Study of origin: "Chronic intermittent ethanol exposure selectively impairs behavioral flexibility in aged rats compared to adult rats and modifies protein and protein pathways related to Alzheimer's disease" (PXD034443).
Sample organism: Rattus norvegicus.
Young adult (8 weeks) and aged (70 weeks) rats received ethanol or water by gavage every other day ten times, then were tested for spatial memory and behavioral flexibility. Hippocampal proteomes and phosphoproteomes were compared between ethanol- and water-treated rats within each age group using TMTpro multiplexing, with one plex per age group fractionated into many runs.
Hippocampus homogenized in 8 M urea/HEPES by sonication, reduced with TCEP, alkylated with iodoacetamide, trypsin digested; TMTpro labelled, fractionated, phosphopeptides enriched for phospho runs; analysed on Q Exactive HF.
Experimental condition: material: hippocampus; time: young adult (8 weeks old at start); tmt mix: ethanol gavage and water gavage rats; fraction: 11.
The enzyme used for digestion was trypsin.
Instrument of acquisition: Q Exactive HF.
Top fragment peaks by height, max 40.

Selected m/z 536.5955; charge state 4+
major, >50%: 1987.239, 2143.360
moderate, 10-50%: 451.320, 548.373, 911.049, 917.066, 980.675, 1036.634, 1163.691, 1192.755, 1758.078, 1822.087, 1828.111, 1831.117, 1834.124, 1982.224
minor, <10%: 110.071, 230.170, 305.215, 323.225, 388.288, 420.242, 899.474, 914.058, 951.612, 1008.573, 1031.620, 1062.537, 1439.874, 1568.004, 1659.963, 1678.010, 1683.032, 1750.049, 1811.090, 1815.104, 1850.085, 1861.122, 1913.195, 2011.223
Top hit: [+304.2071]-DVK[+304.2071]PDK[+304.2071]PK[+304.2071] - probable
Chemical formula: C73[13C]28H171N15[15N]8O25; Calculated monoisotopic mass: 2142.3519 Da; Matched intensity: 24%; Protein match: Vacuolar protein sorting 13 homolog C (Vps13c, A0A8I5ZMR7); Protein positions: 145-152
Fragment assignments:
- y1, 451.32
- y2, 548.37
- y3, 980.68
- y5, 1192.76
- b1, 420.24
- b3, 951.61
- b5, 1163.69
- parent, 2143.36
- tag ion, 305.22